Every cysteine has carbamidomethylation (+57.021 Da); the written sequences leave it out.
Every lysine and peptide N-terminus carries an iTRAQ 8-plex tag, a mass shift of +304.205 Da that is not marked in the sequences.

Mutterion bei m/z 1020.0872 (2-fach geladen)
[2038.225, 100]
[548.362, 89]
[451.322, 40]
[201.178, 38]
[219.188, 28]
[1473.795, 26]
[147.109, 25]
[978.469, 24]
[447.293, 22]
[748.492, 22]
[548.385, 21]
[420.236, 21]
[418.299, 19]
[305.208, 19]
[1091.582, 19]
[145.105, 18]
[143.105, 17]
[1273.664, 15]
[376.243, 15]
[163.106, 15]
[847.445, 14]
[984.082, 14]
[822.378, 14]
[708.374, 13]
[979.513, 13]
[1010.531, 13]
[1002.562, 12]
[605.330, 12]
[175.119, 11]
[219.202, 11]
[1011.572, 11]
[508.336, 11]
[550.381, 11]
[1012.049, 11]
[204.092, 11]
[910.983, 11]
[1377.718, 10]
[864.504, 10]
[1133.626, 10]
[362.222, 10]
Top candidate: AAMEDGVLTVTVPK (confidence 99%)
Intensity explained: 34% | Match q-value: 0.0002 | Residues the ladder does not order: M3-V7, T9-V10, T11-V12
Annotation: 376.243 b1, 447.293 b2, 451.322 y1, 548.362 y2, 748.492 y4, 978.469 b7, 1011.572 parent-NH3++, 1091.582 b8, 1273.664 b10-H2O, 1473.795 b12-H2O

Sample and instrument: Origin (species): Arachis hypogaea. Sample conditions: run type: fraction series; material: shell; extract: high-pH reversed-phase peptide fraction; itraq channels: mixed treatment conditions. Digestion enzyme: trypsin. MS instrument: TripleTOF 5600.